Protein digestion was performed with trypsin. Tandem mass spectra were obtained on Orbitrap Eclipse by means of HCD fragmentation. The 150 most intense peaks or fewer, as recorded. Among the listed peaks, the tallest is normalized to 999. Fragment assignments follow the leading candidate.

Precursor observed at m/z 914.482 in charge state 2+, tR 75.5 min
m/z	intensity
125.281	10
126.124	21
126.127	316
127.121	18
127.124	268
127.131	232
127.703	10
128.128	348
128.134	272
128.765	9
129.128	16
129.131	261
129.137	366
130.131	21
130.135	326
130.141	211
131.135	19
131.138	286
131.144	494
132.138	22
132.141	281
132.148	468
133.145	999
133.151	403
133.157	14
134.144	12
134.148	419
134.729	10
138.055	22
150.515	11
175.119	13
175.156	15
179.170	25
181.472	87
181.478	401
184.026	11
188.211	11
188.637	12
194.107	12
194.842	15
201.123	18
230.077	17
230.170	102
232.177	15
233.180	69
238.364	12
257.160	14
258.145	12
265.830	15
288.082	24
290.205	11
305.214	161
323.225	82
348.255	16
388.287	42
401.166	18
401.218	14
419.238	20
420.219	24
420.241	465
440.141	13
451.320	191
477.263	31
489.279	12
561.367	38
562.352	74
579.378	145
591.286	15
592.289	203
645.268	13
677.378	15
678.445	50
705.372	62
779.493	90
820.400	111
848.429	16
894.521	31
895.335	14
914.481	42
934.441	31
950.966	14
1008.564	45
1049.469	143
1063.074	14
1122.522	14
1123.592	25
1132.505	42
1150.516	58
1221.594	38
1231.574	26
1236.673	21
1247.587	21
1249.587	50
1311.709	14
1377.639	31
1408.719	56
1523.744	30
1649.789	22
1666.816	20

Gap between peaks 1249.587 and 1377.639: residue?
Spacing 128.052 -> glutamine (Q), residue mass 128.059.

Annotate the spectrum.
y1: 451.32
y2: 579.38
y3: 678.45
y4: 779.49
y5: 894.52
y6: 1008.56
y7: 1123.59
y8: 1236.67
y10: 1408.72
b1: 420.24
b2: 477.26
b3: 592.29
b4: 705.37
b5: 820.40
b6: 934.44
b7: 1049.47
b8: 1150.52
b9: 1249.59
b10: 1377.64
y2-H2O: 561.37
y2-NH3: 562.35
b8-H2O: 1132.51
b9-H2O: 1231.57
a4: 677.38
a8: 1122.52
a9: 1221.59
parent++: 914.48
internal-TV: 201.12
internal-DN: 230.08
internal-GDID: 401.17
intact tag: 305.21
reporter: 126.12
reporter: 126.13
reporter: 127.12
reporter: 127.12
reporter: 127.13
reporter: 128.13
reporter: 128.13
reporter: 129.13
reporter: 129.13
reporter: 129.14
reporter: 130.13
reporter: 130.14
reporter: 130.14
reporter: 131.14
reporter: 131.14
reporter: 131.14
reporter: 132.14
reporter: 132.14
reporter: 132.15
reporter: 133.15
reporter: 133.15
reporter: 133.16
reporter: 134.14
reporter: 134.15

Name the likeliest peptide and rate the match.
{"[+304.2071]-N[+0.9840]GDIDNDTVQK[+304.2071]": "very high, 99%"}

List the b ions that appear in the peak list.
b1, b2, b3, b4, b5, b6, b7, b8, b9 and b10.